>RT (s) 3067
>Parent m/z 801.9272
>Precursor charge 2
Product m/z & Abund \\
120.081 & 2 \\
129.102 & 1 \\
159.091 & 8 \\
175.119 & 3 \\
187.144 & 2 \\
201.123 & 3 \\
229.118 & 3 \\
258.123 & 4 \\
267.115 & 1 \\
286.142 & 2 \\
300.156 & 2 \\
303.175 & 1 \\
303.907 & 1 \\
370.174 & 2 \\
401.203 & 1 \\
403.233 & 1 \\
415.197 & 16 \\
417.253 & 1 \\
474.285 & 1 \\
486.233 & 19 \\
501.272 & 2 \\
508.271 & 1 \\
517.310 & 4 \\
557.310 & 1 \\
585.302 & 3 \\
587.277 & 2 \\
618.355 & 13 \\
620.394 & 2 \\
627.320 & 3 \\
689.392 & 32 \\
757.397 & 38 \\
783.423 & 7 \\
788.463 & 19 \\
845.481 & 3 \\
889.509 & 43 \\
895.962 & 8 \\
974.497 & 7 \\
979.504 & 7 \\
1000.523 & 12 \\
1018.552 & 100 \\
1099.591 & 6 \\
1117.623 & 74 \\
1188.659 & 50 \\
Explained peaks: 175.119 (y1), 303.175 (y2), 517.310 (y4), 618.355 (y5), 689.392 (y6), 788.463 (y7), 889.509 (y8), 1018.552 (y9), 1117.623 (y10), 1188.659 (y11), 229.118 (b2), 415.197 (b3), 486.233 (b4), 585.302 (b5), 201.123 (a2), 557.310 (a5), 258.123 (internal WA), 300.156 (internal AVE), 401.203 (internal AVET), 159.091 (imm. W)
Peptide candidates: {"DIWAVETVATTLQR": "near certain, 99%"}
PTMs: none | Calculated mass: 1601.8413 Da | Error: -0.9 ppm | Explained intensity: 78% | Cleavages seen: 11 of 13 | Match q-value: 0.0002 | From protein: Eukaryotic translation initiation factor 3 subunit L (PPAR00522_LOCUS1055, A0A7S0Y9T6) | Observed mass: 1601.840 Da | Residues the ladder does not order: D1-I2, T11-L12

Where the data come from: Derived from Polytomella sp. SAG 198.80. Conditions of this sample: strain: SAG 198.80; material: cells; medium: HAP medium with acetate (1 gC/L); time: exponential growth phase. Enzyme: trypsin. Acquired on Q Exactive HF.